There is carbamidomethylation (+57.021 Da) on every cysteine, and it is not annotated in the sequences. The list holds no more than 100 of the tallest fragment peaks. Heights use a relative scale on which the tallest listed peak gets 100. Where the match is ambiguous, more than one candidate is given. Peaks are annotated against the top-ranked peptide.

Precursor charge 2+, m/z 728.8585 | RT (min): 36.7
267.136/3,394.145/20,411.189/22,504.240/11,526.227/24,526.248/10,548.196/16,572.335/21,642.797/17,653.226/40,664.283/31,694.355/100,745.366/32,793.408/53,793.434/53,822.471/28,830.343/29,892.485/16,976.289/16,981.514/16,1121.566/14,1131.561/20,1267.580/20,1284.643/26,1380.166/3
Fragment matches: 694.355 y6, 793.408 y7, 892.485 y8, 1121.566 y10, 1284.643 y11, 664.283 b6, 1267.580 y11-NH3, 548.196 b5-NH3, 745.366 b7-H2O
Leading candidate: TAYDNVVATFEAR - fairly high
Monoisotopic mass: 1455.6994 Da; Matched intensity: 48%; Backbone bonds with an ion: 5 of 12; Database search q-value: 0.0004; Organism: Chlamydomonas reinhardtii; Measured neutral mass: 1455.702 Da; Residues whose order the peaks leave open: T1-A2, D4-N5, A8-R13

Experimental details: Sampled organism(s): Chlamydomonas reinhardtii. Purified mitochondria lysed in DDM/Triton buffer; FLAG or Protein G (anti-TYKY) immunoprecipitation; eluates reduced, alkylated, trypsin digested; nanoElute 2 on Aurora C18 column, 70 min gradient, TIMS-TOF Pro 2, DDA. Sample details: material: purified mitochondria; extract: immunoprecipitation eluate. The digest was prepared with trypsin. Measurements were performed with Q Exactive as the instrument.